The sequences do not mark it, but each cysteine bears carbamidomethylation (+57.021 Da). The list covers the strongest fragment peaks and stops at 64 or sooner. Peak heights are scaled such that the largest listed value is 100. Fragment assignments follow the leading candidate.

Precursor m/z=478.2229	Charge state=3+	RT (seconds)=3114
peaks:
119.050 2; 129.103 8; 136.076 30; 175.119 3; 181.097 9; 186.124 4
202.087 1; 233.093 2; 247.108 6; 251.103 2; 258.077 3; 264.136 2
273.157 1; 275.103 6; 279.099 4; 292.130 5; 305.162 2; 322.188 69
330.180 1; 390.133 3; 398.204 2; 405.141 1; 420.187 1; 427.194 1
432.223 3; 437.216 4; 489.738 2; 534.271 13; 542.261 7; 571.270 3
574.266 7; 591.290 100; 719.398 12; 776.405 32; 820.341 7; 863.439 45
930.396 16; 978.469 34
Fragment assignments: y1 at 175.119; y2 at 322.188; y3 at 437.216; y4 at 534.271; y5 at 591.290; y7 at 776.405; y8 at 863.439; y8++ at 432.223; y9 at 978.469; y9++ at 489.738; y10++ at 571.270; b2 at 292.130; y2-NH3 at 305.162; y3-NH3 at 420.187; y5-NH3 at 574.266; b2-NH3 at 275.103; a2 at 264.136; a3 at 427.194; internal GK at 186.124; internal YD-CO at 251.103; internal SGK at 273.157; internal YD at 279.099; internal SGKG at 330.180; internal KGPD at 398.204; immonium Y at 136.076
Top hit: YQYDSGKGPDFR (prob. 99%)
Matched intensity: 83%
From protein: Putative thioredoxin (BN1205_038570, B6KPH1)
Measured neutral mass: 1431.647 Da

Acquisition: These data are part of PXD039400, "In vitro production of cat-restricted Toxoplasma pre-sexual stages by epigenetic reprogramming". The study's record names Homo sapiens and Toxoplasma gondii RH. The sample: strain: RH AP2XII-1 mAID / AP2XI-2 mAID; material: infected human foreskin fibroblast cells; genotype: AP2XII-1 and AP2XI-2 conditional double knockdown (auxin-inducible degron); treatment: indole-3-acetic acid (AP2 depletion); time: 48 h; medium: DMEM with 10% fetal bovine serum. Digest: trypsin. Instrument: Q Exactive HF.